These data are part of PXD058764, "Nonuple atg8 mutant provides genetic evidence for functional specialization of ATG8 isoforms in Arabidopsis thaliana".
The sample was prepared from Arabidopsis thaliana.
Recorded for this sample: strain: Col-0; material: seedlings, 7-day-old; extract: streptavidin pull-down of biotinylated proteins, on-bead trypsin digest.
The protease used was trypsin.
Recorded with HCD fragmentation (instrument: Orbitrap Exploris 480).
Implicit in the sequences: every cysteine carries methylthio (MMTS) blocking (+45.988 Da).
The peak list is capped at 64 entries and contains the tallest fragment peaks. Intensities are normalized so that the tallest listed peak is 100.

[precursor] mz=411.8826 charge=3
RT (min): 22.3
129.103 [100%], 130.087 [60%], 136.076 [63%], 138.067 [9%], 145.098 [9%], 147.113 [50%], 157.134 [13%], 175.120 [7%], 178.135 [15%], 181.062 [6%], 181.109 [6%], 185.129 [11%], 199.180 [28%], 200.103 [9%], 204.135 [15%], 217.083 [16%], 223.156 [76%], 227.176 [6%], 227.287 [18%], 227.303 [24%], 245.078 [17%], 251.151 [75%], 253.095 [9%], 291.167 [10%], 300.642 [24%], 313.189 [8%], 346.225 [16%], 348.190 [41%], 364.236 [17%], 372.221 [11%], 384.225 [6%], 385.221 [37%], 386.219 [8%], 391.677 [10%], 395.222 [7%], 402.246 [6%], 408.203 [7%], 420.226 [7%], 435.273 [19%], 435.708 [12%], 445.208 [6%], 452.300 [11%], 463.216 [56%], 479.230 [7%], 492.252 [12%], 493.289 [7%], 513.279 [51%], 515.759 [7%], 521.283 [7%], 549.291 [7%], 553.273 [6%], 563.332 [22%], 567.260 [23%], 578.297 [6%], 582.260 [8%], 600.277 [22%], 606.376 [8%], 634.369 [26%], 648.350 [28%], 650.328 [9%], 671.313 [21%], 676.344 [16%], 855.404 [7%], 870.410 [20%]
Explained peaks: 129.103 is y(1)-H2O, 223.156 is a(2), 251.151 is b(2), 136.076 is immonium Y, 130.087 is y(1)-NH3, 147.113 is y(1), 870.410 is y(8), 364.236 is b(3), 346.225 is b(3)-H2O, 204.135 is y(2), 492.252 is y(9)++, 435.708 is y(8)++, 291.167 is y(3), 515.759 is b(9)++
Hits:
1. HLIMAVDYSGK [0.90]
Modified residues: none
Chemical formula: C55H88N14O16S
Monoisotopic mass: 1232.6223 Da
Explained intensity: 42%
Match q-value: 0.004
Measured neutral mass: 1232.626 Da
Residues the ladder does not order: H1-L2, M4-Y8